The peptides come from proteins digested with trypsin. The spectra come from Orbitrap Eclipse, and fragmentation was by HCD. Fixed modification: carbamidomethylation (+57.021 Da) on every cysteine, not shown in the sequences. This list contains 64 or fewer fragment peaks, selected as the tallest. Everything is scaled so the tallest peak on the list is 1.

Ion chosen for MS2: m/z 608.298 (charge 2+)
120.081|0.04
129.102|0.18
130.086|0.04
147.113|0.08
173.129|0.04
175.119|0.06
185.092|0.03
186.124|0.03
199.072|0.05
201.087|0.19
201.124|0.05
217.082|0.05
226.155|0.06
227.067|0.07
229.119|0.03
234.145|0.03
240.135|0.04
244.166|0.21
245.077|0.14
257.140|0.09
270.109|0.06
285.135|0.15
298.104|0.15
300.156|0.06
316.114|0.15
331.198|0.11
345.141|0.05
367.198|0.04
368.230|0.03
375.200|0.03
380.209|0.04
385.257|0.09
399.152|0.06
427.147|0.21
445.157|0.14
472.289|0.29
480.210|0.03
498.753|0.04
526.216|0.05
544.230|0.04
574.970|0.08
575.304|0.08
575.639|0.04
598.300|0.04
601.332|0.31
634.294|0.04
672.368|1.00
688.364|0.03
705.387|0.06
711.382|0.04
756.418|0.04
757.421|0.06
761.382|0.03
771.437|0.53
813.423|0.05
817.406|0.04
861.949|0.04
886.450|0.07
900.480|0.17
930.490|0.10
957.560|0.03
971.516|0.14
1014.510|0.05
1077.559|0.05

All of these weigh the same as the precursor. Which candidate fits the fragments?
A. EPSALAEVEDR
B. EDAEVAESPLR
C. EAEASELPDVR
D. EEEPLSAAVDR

Answer: B (EDAEVAESPLR). Ion types: b and y; matched: 1 for A, 12 for B, 3 for C and 1 for D.

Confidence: 99%
Peaks accounted for: {"y1+": 175.119, "int SP": 185.092, "int AE": 201.087, "int EV-CO": 201.124, "a2+": 217.082, "b2-H2O+": 227.067, "int EV": 229.119, "b2+": 245.077, "b3-H2O+": 298.104, "int AEV": 300.156, "b3+": 316.114, "y3-NH3+": 368.230, "y3+": 385.257, "b4-H2O+": 427.147, "b4+": 445.157, "y4+": 472.289, "b5-H2O+": 526.216, "b5+": 544.230, "y5+": 601.332, "y6+": 672.368, "y7+": 771.437, "y8+": 900.480, "y9+": 971.516}
Likely also present: HFLEAIENNK, charge 2, m/z 607.81; its peaks: y1+ 147.113, b2+ 285.135, y3+ 375.200, b5+ 598.300, y6+ 688.364, b6+ 711.382, y7+ 817.406, y8+ 930.490, y9+ 1077.559